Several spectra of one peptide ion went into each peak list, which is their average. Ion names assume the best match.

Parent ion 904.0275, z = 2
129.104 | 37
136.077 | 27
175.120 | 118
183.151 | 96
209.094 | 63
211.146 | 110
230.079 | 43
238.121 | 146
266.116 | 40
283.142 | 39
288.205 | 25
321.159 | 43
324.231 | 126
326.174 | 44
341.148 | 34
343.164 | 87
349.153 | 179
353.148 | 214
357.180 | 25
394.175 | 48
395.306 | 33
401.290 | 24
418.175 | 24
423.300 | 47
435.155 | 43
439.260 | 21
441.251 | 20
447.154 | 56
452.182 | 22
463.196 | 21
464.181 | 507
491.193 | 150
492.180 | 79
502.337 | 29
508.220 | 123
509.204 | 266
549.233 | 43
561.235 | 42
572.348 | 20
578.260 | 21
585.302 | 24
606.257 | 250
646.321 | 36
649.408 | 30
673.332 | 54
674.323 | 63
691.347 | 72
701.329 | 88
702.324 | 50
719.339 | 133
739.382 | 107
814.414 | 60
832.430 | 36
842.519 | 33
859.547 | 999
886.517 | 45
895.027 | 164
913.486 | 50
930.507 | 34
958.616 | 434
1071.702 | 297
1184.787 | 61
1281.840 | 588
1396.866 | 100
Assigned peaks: y1 175.120; y2 288.205; y3 401.290; y4 502.337; y5 649.408; y7 859.547; y8 958.616; y9 1071.702; y10 1184.787; y11 1281.840; y12 1396.866; b2 283.142; y7-NH3 842.519; b2-NH3 266.116; b3-NH3 394.175; b4-H2O 508.220; b4-NH3 509.204; b5-NH3 606.257; b6-NH3 719.339; b7-NH3 832.430; b8-H2O 930.507; precursor-H2O²⁺ 895.027; int(PL-CO) 183.151; int(PL) 211.146; int(PLL) 324.231; int(DPL) 326.174; int(PQD) 341.148; int(PLLV) 423.300; int(DPLL) 439.260; int(PLFTL) 572.348
Possible peptides:
* [+57.0215]-QPQDPLLVPLFTLIR (99%)
PTMs: carbamidomethylation on the N-terminus
Molecular formula: C85H139N21O22
Calculated monoisotopic mass: 1806.0404 Da
Backbone bonds with an ion: 12 of 14
Order taken from the database: Q1-P2, P9-L10

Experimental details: Species sampled: Escherichia coli. Peptides were fragmented with HCD.